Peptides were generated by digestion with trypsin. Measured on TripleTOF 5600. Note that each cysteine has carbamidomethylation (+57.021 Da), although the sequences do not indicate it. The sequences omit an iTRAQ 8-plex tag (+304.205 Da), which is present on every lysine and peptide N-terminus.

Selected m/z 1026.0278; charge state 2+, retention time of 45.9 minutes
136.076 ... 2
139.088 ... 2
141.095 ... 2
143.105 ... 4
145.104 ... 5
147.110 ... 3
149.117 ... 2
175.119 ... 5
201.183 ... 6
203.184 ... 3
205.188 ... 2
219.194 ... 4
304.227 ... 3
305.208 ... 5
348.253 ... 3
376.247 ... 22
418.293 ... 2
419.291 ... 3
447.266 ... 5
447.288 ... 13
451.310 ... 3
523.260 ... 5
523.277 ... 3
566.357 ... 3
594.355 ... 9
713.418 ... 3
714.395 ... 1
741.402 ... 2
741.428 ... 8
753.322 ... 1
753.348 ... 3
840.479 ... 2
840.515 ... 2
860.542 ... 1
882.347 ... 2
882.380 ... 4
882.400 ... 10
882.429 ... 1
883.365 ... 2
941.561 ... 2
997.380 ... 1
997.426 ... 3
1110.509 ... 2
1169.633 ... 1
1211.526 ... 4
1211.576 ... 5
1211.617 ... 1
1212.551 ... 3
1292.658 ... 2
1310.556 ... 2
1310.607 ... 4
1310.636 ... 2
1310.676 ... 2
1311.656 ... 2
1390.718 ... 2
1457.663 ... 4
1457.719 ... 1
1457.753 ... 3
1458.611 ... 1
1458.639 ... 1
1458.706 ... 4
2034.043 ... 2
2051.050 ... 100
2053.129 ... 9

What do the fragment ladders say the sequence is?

Precursor: m/z 1026.0278; charge: 2+; neutral mass: 2050.041 Da.

The y ions, taken from the C-terminus, build up from water plus a proton (19.018):
y1 175.119: +156.101 = R
y(n) 523.260: +348.141 = unidentified residues
y(n) 753.348: +230.088 = a mass that would fit E + T
y(n) 882.400: +129.052 = E
y(n) 997.426: +115.026 = D
y(n) 1110.509: +113.083 = L/I
y(n) 1211.576: +101.067 = T
y(n) 1310.636: +99.060 = V
Mass difference, last y ion to MH+: 740.41 = unidentified residues

We read the b series from the N-terminus, starting from a proton (1.007):
b1 376.247: +375.240 = A with the terminal +304.21
b2 447.288: +71.041 = A
b3 594.355: +147.067 = F
b4 741.428: +147.073 = F
b5 840.479: +99.051 = V
b(n) 1169.633: +329.154 = unidentified residues

These steps get as far as AAFFVTLDE[gap 230.088][gap 348.141]R, leaving the gaps open. Any L could be I.

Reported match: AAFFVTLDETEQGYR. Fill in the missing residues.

230.088 Da is TE, whose residues add up to 230.090.
348.141 Da is QGY, whose residues add up to 348.143.
Calculated mass 2050.031 Da; observed 2050.041 Da.

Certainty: 0.90
Peaks accounted for:
ion	m/z
imm Y	136.076
y1	175.119
a1	348.253
b1	376.247
a2	419.291
b2	447.288
y4	523.260
a3	566.357
b3	594.355
b4	741.428
y6	753.348
b5	840.479
y7	882.400
y8	997.426
y9	1110.509
b8	1169.633
y10	1211.576
y11	1310.636
y12	1457.663
prec	2051.050